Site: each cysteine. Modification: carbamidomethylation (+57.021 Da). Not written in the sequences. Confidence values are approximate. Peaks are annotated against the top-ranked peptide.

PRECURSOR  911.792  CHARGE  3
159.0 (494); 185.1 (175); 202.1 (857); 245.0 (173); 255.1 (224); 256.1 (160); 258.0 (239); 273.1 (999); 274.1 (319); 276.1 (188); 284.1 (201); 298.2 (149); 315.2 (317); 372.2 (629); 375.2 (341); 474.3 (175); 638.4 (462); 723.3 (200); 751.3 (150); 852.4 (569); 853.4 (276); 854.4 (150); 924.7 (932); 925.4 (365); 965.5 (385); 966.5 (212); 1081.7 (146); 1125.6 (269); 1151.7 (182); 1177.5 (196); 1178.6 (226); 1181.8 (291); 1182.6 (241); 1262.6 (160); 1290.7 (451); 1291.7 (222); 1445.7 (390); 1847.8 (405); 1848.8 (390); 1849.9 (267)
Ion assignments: 276.1 y(2), 375.2 y(3), 474.3 y(4), 751.3 y(6), 852.4 y(7), 965.5 y(8), 1847.8 y(17), 924.7 y(17)^2, 1081.7 y(19)^2, 1181.8 y(21)^2, 202.1 b(2), 273.1 b(3), 372.2 b(4), 258.0 y(2)-H2O, 185.1 b(2)-NH3, 255.1 b(3)-H2O, 245.0 a(3), 1151.7 y(9) or b(11), 159.0 imm W, 853.4 y(7)+i, 1848.8 y(17)+i
Likeliest peptide: NSAVISWKPPADDGGSWITNYVVEK - 99%
Mods: none; Backbone bonds with an ion: 11 of 24; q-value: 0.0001; Source protein: Titin (TTN, Q8WZ42); Position in protein: 31665-31689; Observed mass: 2732.354 Da

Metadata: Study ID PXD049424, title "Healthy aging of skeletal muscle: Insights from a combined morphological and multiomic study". The origin of the sample is Homo sapiens. Conditions of this sample: material: skeletal muscle biopsy; clinical group: healthy (no neuromuscular disorder); extract: whole tissue protein lysate, tryptic digest. Digestion enzyme: trypsin. For these measurements the instrument was Orbitrap Fusion Lumos and fragmentation was done by HCD. MS2 resolution: low (0.5 m/z tolerance).